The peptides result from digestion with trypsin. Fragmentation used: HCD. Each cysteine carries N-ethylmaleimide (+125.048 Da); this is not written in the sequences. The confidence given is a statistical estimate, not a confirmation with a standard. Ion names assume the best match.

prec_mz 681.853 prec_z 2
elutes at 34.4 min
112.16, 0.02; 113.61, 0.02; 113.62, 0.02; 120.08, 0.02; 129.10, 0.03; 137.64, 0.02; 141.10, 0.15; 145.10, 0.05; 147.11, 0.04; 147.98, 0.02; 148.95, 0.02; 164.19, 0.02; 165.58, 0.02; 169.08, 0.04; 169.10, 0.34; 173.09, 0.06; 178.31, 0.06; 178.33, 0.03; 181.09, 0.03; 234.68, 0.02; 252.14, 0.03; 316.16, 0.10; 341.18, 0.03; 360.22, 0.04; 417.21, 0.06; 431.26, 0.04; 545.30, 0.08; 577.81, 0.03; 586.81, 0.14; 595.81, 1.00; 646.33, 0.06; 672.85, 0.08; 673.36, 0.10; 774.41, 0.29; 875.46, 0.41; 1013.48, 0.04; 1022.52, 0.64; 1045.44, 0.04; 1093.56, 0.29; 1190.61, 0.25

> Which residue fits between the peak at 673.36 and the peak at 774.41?
Observed 101.05, residue mass 101.05, matched to threonine (T).

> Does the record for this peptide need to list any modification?
No.

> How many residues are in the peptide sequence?
14 residues in total.

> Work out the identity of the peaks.
120.08 immonium F, 129.10 y1-H2O, 141.10 PA-CO internal, 145.10 a2, 147.11 y1, 169.10 PA internal, 173.09 b2, 252.14 b3-H2O, 316.16 PAF internal, 341.18 b4, 360.22 y4, 417.21 TPAF internal, 431.26 y5, 545.30 y6, 586.81 y12-H2O++, 595.81 y12++, 646.33 y13++, 672.85 p-H2O++, 673.36 y7, 774.41 y8, 875.46 y9, 1022.52 y10, 1093.56 y11, 1190.61 y12

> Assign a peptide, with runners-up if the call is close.
ATPAFTTQNAGGVK, confident

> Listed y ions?
y1, y4, y5, y6, y7, y8, y9, y10, y11, y12 and y13.

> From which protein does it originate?
Cytochrome b-c1 complex subunit 2, mitochondrial (FGENESH: predicted gene_17.68, A0A0K3CP13, Rhodotorula toruloides), residues 25 to 38; number of other genes with the same peptide: 2.

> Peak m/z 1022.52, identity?
Assignment for m/z 1022.52: y10, i.e. the last 10 residues (FTTQNAGGVK), charge 1+.